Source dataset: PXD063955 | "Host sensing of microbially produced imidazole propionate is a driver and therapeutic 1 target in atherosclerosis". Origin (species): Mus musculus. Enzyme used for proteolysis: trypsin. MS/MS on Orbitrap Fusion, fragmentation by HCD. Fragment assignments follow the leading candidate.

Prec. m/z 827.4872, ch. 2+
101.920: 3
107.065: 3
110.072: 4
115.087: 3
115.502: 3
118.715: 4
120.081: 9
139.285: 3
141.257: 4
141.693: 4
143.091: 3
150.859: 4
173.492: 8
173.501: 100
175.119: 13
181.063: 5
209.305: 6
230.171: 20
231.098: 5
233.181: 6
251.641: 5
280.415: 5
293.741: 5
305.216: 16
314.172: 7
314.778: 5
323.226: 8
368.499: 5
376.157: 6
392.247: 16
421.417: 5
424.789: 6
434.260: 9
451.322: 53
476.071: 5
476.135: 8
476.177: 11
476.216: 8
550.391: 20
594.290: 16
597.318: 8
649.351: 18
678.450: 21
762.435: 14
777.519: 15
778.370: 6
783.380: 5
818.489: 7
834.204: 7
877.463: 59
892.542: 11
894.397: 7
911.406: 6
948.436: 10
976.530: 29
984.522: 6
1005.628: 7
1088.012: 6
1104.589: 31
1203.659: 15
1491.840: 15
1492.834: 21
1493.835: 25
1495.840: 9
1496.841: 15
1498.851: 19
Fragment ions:
- 451.322: y1
- 550.391: y2
- 678.450: y3
- 777.519: y4
- 892.542: y5
- 1005.628: y6
- 392.247: b1
- 649.351: b3
- 762.435: b4
- 877.463: b5
- 976.530: b6
- 1104.589: b7
- 1203.659: b8
- 818.489: precursor-H2O++
- 305.216: tag ion
Proposed peptide: [+304.2071]-SQELDVQVK[+304.2071]
Reliability: 99%
Formula: C60[13C]14H126N14[15N]4O23
Protein match: Extended synaptotagmin-1 (Esyt1, Q3U7R1)
Organism: Mus musculus
Neutral mass: 1652.960 Da